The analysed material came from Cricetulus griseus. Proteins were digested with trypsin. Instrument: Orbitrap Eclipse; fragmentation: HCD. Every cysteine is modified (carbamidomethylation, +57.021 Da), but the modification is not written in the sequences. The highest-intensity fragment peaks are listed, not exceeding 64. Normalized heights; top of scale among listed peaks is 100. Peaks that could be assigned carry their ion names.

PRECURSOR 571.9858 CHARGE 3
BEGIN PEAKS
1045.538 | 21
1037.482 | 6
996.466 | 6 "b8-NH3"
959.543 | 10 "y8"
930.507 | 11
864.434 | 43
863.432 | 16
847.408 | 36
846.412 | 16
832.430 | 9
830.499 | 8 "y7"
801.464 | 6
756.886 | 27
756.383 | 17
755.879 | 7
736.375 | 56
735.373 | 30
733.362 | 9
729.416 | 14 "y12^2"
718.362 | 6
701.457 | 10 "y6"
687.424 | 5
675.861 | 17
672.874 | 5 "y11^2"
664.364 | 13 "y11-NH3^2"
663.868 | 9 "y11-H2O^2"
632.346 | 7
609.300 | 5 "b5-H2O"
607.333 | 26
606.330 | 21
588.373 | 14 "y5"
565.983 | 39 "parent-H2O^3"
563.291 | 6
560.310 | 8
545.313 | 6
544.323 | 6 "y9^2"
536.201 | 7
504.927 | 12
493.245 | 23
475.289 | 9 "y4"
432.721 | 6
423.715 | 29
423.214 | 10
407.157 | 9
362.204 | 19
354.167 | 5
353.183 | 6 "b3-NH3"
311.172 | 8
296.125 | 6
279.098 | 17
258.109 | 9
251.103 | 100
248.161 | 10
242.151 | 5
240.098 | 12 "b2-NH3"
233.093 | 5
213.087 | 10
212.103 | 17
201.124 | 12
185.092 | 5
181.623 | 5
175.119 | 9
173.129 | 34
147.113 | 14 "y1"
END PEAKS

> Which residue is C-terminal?
Lysine (K)

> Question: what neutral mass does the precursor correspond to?
That works out to 1712.936 Da: (m/z − 1.00728) × 3.

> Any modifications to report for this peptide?
None.

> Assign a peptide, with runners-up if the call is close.
QQLQEKEELINTLK [99%]
Likely interfering peptide: DYQELMNTK (2+, m/z 571.26): 248.16 (y2), 279.10 (b2), 362.20 (y3), 407.16 (b3), 493.25 (y4), 536.20 (b4), 606.33 (y5), 735.37 (y6), 863.43 (y7)